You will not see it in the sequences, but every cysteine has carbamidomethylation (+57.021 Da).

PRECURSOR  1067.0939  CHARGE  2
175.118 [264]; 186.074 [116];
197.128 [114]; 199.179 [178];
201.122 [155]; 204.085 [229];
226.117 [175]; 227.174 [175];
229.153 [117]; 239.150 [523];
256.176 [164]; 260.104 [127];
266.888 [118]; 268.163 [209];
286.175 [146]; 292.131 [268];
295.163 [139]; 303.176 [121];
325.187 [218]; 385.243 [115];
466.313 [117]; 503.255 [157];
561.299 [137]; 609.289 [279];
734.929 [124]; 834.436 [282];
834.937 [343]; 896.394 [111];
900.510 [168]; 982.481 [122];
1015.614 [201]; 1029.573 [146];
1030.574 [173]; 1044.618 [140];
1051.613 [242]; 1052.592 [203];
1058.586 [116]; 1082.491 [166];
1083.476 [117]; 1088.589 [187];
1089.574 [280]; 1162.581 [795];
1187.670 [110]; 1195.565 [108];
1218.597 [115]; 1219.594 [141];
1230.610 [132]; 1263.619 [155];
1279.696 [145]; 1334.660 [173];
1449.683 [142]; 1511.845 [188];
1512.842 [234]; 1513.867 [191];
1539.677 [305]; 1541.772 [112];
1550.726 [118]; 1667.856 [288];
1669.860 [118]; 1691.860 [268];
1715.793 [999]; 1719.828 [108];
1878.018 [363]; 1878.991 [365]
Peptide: VRPLPPAAIESPAVAAPAYSR (85%)
PTMs: none
Chemical formula: C97H157N27O27
Precursor error: -0.5 ppm
Matched intensity: 23%
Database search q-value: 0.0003
Source protein: Heat shock protein beta-1 (HSPB1, P04792)
Location: 55-75
Specificity: one end was not made by the enzyme
Matched peaks:
175.118 [264] = y1+; 186.074 [116] = none;
197.128 [114] = none; 199.179 [178] = none;
201.122 [155] = none; 204.085 [229] = none;
226.117 [175] = none; 227.174 [175] = none;
229.153 [117] = none; 239.150 [523] = b2-NH3+;
256.176 [164] = b2+; 260.104 [127] = none;
266.888 [118] = none; 268.163 [209] = internal-PAV;
286.175 [146] = none; 292.131 [268] = none;
295.163 [139] = none; 303.176 [121] = none;
325.187 [218] = none; 385.243 [115] = none;
466.313 [117] = b4+; 503.255 [157] = none;
561.299 [137] = none; 609.289 [279] = none;
734.929 [124] = none; 834.436 [282] = y8+;
834.937 [343] = none; 896.394 [111] = none;
900.510 [168] = none; 982.481 [122] = none;
1015.614 [201] = none; 1029.573 [146] = none;
1030.574 [173] = none; 1044.618 [140] = b10+;
1051.613 [242] = none; 1052.592 [203] = none;
1058.586 [116] = precursor-NH3++; 1082.491 [166] = none;
1083.476 [117] = none; 1088.589 [187] = none;
1089.574 [280] = y11+; 1162.581 [795] = none;
1187.670 [110] = none; 1195.565 [108] = none;
1218.597 [115] = y12+; 1219.594 [141] = y12+ iso1;
1230.610 [132] = none; 1263.619 [155] = none;
1279.696 [145] = none; 1334.660 [173] = none;
1449.683 [142] = none; 1511.845 [188] = none;
1512.842 [234] = none; 1513.867 [191] = none;
1539.677 [305] = none; 1541.772 [112] = none;
1550.726 [118] = none; 1667.856 [288] = y17+;
1669.860 [118] = none; 1691.860 [268] = none;
1715.793 [999] = none; 1719.828 [108] = none;
1878.018 [363] = y19+; 1878.991 [365] = none

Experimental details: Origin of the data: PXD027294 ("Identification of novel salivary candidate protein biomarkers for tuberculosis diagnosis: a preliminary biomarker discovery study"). The origin of the sample is Homo sapiens. Experimental condition: material: saliva. The enzyme used for digestion was trypsin. Acquisition details: instrument Q Exactive, fragmentation HCD.